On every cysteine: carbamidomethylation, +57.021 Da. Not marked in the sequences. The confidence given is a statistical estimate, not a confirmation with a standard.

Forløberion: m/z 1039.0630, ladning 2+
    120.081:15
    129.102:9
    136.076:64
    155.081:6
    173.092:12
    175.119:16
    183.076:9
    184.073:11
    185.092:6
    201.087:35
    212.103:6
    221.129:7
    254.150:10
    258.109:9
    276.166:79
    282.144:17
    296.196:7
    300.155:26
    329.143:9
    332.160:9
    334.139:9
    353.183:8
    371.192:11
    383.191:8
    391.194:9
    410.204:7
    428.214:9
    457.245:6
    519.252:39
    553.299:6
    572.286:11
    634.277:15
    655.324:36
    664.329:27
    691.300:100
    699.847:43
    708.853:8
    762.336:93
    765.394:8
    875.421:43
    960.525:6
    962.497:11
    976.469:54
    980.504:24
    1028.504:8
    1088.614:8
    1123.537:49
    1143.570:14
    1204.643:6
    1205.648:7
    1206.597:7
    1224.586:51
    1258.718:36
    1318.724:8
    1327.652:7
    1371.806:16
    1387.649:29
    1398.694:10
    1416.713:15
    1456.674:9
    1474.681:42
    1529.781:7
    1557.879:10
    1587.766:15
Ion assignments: immonium Y (136.076) | y(11) (1258.718) | y(12) (1371.806) | y(1) (175.119) | y(13) (1557.879) | y(9) (1088.614)
Matches:
  VAGEYWLGLENILLLSMR, probability 0.85
PTMs: none
Formula: C96H153N23O26S
Error: +1.8 ppm
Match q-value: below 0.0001
Observed mass: 2076.111 Da
Order taken from the database: V1-Y5, G8-L9, E10-M17
Likely also present: EAVAGPLDNLYTTALLSYTFTLAGDQDTR, charge 3, m/z 1039.52; its peaks: b(2) (201.087) | y(2) (276.166) | b(3) (300.155) | b(4) (371.192) | y(3) (391.194) | b(5) (428.214) | y(4) (519.252) | y(5) (634.277) | y(6) (691.300) | y(7) (762.336) | y(8) (875.421) | y(9) (976.469) | b(10) (980.504) | y(10) (1123.537) | b(11) (1143.570) | y(11) (1224.586) | y(12) (1387.649) | y(13) (1474.681) | b(15) (1529.781) | y(14) (1587.766)

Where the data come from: Sample source (organism): Dicentrarchus labrax. Sample details: material: blood serum. enzyme=trypsin. Spectrometer: Orbitrap Exploris 480.